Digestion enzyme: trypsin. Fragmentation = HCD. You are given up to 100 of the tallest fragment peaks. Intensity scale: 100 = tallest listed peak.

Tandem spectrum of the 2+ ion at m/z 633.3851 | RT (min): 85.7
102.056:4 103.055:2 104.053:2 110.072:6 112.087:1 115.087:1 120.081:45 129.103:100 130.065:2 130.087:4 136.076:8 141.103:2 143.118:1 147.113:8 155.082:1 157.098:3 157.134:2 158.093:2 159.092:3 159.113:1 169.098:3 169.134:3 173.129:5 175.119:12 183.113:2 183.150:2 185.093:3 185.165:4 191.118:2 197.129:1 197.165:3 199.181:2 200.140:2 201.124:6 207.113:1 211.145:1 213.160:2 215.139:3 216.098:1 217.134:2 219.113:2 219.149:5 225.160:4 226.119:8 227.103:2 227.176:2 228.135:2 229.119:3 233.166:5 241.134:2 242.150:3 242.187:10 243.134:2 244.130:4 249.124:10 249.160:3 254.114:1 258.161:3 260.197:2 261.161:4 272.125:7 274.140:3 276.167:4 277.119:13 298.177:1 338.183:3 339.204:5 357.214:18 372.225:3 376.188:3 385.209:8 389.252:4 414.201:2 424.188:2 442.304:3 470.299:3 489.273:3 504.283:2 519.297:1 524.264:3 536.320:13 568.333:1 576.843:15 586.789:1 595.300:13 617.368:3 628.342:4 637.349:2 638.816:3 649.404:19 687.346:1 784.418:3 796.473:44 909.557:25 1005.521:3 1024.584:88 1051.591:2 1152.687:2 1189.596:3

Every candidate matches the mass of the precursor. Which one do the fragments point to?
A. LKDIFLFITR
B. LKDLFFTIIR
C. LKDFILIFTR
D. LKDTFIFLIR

The peptide is LKDIFLFITR (A). Totals of matched b and y ions: 14 for A, 11 for B, 12 for C and 7 for D.

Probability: 0.99
Interpreted peaks: 175.12 is y(1) | 276.17 is y(2) | 389.25 is y(3) | 536.32 is y(4) | 649.40 is y(5) | 796.47 is y(6) | 909.56 is y(7) | 1024.58 is y(8) | 1152.69 is y(9) | 576.84 is y(9)++ | 242.19 is b(2) | 357.21 is b(3) | 470.30 is b(4) | 617.37 is b(5) | 158.09 is y(1)-NH3 | 372.23 is y(3)-NH3 | 519.30 is y(4)-NH3 | 504.28 is y(8)-NH3++ | 568.33 is y(9)-NH3++ | 225.16 is b(2)-NH3 | 339.20 is b(3)-H2O | 442.30 is a(4) | 197.13 is internal IT-H2O | 201.12 is internal DI-CO | 215.14 is internal IT | 229.12 is internal DI | 233.17 is internal IF-CO | 244.13 is internal KD | 261.16 is internal IF | 376.19 is internal DIF | 489.27 is internal DIFL | 112.09 is imm(R-NH3) | 120.08 is imm(F)